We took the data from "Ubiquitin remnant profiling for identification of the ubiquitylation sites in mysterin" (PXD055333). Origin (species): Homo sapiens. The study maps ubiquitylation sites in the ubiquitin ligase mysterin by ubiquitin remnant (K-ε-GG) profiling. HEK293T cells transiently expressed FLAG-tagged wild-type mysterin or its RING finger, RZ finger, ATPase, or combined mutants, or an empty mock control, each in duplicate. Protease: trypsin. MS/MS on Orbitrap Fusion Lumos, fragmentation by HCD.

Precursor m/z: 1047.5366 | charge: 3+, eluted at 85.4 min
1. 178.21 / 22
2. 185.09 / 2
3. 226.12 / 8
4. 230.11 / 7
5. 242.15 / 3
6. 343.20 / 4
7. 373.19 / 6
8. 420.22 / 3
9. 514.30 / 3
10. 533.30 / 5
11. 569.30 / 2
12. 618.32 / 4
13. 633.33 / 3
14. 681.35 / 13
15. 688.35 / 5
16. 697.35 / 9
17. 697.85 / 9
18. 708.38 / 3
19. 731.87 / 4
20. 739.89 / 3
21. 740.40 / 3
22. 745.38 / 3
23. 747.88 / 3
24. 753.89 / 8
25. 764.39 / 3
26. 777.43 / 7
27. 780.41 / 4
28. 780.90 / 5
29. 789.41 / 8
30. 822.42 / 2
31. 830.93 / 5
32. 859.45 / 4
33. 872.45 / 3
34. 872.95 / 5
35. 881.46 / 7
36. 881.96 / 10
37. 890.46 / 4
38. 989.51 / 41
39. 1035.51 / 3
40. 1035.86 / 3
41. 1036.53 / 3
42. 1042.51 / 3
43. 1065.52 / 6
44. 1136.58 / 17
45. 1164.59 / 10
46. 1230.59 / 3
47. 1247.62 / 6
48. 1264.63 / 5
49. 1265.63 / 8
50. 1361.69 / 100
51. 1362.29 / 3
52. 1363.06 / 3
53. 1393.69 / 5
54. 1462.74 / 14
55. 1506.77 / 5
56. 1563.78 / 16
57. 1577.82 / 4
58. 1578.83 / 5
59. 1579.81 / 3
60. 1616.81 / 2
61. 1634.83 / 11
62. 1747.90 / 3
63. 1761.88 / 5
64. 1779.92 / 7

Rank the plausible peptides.
GTLK[GG]GHNGWVTQIATTPQFPDMILSASR
Reliability: near certain, 99%

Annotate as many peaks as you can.
y4 = 420.22; y5 +L = 533.30; y7 +MI = 777.43; y9 +PD = 989.51; y10 +F = 1136.58; y11 +Q = 1264.63; y12 +P = 1361.69; y12²⁺ = 681.35; y13 +T = 1462.74; y13²⁺ = 731.87; y14 +T = 1563.78; y15 +A = 1634.83; y16 +I = 1747.90; b4 = 514.30; b6 +GH = 708.38; b7 +N = 822.42; b9 +GW = 1065.52; b10 +V = 1164.59; b11 +T = 1265.63; b11²⁺ = 633.33; b12 +Q = 1393.69; b12²⁺ = 697.35; b13 +I = 1506.77; b13²⁺ = 753.89; b14 +A = 1577.82; b14²⁺ = 789.41; b16 +TT = 1779.92; b16²⁺ = 890.46; y15-H2O = 1616.81; b11-H2O = 1247.62; b12-H2O²⁺ = 688.35; b13-NH3²⁺ = 745.38; b14-H2O²⁺ = 780.41; b14-NH3²⁺ = 780.90; b15-H2O²⁺ = 830.93; b16-H2O = 1761.88; b16-H2O²⁺ = 881.46; b16-NH3²⁺ = 881.96; internal PQ = 226.12; internal TQ = 230.11; internal QI = 242.15; internal TQI = 343.20; internal PQF = 373.19; b12²⁺ M+1 = 697.85; b14 M+1 = 1578.83

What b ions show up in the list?
b4, b6, b7, b9, b10, b11, b12, b13, b14 and b16.